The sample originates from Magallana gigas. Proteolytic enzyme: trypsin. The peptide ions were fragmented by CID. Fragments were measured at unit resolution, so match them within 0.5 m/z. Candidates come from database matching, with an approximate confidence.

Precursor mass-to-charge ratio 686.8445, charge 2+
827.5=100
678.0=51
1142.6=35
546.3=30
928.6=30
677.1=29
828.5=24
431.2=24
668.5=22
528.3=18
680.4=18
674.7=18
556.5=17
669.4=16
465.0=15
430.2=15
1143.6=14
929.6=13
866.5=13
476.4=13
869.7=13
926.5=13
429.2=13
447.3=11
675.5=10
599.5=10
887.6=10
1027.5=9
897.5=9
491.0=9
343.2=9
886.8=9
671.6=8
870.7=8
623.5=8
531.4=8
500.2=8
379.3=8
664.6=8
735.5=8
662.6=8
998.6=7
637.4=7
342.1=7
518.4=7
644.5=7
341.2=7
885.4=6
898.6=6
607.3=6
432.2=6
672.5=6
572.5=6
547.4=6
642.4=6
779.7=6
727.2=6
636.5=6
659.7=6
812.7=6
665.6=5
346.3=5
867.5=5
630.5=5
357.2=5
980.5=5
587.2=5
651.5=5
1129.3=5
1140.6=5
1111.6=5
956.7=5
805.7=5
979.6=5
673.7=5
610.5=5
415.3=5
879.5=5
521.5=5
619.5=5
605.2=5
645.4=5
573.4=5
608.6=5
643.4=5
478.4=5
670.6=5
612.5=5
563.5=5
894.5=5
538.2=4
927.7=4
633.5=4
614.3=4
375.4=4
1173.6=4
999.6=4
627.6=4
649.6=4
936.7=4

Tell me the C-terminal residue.
Lysine (K).

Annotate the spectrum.
375.4,y3
476.4,y4
623.5,y5
680.4,y6
827.5,y7
926.5,y8
1027.5,y9
1142.6,y10
346.3,b3
447.3,b4
546.3,b5
897.5,b8
998.6,b9
1111.6,b10
357.2,y3-H2O
429.2,b4-H2O
528.3,b5-H2O
879.5,b8-H2O
980.5,b9-H2O
518.4,a5
678.0,prec-H2O++
547.4,b5 13C
828.5,y7 13C
898.6,b8 13C
927.7,y8 13C
999.6,b9 13C
1143.6,y10 13C

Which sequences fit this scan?
VMDTVFGFTLDK (confidence 99%)

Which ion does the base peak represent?
mz=827.5; ion=y7; description=the last 7 residues (FGFTLDK), charge 1+

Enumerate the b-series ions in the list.
b3, b4, b5, b8, b9 and b10.

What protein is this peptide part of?
GOST seven transmembrane domain-containing protein (A0A8W8KZH5), residues 79 to 90 (not unique: other genes encoding it, 1).

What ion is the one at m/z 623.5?
m/z 623.5 is identified as y5, representing the last 5 residues (FTLDK), charge 1+.